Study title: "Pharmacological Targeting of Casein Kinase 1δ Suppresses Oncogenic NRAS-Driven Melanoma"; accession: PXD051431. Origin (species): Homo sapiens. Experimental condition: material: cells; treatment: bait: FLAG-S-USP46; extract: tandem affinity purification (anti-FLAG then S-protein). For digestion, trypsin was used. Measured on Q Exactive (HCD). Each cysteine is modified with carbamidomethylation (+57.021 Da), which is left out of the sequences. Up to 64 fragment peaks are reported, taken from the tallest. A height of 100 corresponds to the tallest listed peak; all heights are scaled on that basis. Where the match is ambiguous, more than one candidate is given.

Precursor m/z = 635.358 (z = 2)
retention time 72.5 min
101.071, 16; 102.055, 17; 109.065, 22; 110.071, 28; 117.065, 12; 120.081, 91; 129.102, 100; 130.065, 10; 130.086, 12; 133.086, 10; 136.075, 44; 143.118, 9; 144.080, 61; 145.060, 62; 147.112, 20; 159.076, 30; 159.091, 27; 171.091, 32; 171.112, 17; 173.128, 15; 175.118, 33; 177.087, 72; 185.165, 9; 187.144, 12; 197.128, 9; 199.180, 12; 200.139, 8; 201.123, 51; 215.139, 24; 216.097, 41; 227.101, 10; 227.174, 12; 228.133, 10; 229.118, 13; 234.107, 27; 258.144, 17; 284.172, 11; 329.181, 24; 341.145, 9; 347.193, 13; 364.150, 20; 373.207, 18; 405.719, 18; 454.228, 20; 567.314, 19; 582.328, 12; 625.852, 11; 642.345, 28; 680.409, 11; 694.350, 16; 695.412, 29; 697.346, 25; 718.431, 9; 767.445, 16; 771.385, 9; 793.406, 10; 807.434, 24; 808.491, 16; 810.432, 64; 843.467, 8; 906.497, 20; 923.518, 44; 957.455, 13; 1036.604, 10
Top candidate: DIKPENLLLGSA
Confidence: 0.99
Explained intensity: 36%; Protein: Aurora kinase A (AURKA, O14965); Location: 256-267; Protein's organism: Homo sapiens; Precursor neutral mass: 1268.701 Da; Cleavage: one end was not made by the enzyme
Fragment ions: immonium E 102.06 | y2-18 159.08 | y2 177.09 | a2 201.12 | y3-18 216.10 | b2 229.12 | y3 234.11 | internal LGS 258.14 | y4-18 329.18 | internal PEN 341.15 | y4 347.19 | b7^2 405.72 | internal PENL 454.23 | internal PENLL 567.31 | b6 697.35 | b7-17 793.41 | b7 810.43 | b8-17 906.50 | b8 923.52 | b9 1036.60